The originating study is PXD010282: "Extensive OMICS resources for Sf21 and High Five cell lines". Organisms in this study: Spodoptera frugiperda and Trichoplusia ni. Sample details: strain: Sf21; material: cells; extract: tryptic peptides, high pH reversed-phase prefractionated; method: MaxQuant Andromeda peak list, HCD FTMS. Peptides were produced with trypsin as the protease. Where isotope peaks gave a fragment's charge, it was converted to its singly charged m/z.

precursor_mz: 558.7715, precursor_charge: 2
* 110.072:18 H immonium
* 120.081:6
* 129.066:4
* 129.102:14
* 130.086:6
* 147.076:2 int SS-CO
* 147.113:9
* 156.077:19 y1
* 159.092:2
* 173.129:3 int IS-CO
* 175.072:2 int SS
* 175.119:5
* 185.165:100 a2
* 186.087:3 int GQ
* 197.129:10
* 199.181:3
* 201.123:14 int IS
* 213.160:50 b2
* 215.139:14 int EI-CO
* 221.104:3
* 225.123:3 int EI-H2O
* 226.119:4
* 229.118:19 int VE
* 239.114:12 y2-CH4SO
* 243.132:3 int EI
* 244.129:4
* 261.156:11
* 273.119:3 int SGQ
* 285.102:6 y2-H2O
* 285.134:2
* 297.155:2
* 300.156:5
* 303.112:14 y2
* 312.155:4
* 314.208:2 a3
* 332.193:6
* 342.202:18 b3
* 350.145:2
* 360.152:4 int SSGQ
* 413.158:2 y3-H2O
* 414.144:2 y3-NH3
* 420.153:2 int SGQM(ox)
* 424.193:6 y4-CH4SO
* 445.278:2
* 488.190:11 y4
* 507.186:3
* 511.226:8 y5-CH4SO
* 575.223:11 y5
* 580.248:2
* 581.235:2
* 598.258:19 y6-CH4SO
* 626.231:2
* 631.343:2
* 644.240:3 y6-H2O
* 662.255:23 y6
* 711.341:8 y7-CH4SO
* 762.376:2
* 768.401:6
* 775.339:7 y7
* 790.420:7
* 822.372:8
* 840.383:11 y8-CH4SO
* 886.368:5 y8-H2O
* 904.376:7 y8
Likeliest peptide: LVEISSGQM(ox)H [99%]
Mods: oxidation on M9; Theoretical neutral mass: 1115.5281 Da; Precursor mass error: +0.3 ppm; Bond coverage: 7 of 9; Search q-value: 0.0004; Neutral mass: 1115.528 Da; Peptide ends: one end was not made by the enzyme; Order taken from the database: L1-V2, G7-Q8